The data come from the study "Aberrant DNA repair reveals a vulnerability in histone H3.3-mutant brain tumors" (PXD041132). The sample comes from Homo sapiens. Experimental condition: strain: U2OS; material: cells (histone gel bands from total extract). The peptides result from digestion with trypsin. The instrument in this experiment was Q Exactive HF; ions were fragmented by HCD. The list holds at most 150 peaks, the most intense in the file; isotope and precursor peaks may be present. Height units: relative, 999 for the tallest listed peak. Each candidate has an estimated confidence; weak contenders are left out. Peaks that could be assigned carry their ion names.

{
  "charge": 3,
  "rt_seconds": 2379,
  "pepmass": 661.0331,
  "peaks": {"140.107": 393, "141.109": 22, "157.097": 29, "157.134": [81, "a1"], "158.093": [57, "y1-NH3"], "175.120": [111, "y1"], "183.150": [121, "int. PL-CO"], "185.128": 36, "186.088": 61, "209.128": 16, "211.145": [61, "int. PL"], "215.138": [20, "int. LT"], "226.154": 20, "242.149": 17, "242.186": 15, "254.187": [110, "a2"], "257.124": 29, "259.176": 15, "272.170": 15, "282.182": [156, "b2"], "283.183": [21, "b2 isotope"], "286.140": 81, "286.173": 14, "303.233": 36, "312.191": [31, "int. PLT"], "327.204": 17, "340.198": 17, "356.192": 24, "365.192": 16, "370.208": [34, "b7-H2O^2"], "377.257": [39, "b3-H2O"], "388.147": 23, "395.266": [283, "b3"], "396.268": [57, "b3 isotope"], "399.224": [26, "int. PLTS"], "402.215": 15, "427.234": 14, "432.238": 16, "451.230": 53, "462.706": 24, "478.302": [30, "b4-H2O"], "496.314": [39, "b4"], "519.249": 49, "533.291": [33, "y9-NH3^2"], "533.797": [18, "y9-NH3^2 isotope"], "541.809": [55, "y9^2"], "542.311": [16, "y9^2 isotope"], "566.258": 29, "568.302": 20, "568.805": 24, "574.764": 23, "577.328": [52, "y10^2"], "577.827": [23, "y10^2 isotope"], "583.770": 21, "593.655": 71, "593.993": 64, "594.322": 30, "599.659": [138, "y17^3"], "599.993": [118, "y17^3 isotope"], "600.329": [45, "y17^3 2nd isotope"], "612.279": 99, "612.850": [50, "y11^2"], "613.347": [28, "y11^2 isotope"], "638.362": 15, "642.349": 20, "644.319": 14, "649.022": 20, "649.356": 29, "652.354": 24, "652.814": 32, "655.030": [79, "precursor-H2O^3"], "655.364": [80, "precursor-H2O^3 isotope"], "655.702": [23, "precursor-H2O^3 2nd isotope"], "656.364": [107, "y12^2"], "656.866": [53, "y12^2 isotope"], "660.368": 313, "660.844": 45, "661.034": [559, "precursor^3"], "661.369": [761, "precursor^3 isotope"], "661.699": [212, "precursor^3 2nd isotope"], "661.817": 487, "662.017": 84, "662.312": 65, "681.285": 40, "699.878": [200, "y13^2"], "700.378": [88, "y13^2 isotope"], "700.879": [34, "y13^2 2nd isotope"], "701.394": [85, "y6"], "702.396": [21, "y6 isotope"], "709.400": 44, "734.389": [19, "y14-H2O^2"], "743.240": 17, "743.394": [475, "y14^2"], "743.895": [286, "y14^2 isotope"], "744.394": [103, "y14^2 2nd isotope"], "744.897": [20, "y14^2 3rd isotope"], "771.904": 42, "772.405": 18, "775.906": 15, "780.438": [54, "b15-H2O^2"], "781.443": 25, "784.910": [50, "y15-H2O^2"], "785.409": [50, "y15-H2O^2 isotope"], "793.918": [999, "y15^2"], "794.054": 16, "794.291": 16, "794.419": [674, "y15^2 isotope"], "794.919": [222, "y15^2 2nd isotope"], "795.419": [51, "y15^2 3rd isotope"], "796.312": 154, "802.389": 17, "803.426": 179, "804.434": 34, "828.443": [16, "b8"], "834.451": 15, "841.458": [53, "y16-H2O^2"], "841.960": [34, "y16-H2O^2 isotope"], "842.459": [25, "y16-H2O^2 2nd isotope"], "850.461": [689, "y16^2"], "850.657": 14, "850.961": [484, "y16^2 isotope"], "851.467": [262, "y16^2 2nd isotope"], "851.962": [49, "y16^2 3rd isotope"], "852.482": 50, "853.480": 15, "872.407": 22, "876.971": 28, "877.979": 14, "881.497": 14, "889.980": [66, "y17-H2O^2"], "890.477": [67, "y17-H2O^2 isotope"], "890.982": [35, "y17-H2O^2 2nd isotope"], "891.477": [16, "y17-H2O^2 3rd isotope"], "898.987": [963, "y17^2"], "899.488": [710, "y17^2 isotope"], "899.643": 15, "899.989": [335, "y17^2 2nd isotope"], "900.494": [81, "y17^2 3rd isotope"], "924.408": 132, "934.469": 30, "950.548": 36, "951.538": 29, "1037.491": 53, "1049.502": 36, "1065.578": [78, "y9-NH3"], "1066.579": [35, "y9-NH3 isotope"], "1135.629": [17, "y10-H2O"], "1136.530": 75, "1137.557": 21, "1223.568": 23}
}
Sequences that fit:
- K(prop)PLTSSSAAPQRPISTQR: 0.90
Elemental formula: C84H145N27O28
Calculated monoisotopic mass: 1980.0752 Da
Share of listed intensity explained: 74%
Bond coverage: 11 of 17
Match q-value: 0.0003
Protein match: Microtubule-associated protein RP/EB family member 1 (MAPRE1, Q15691)
Location: 151-168
Taxon: Homo sapiens
Measured neutral mass: 1980.077 Da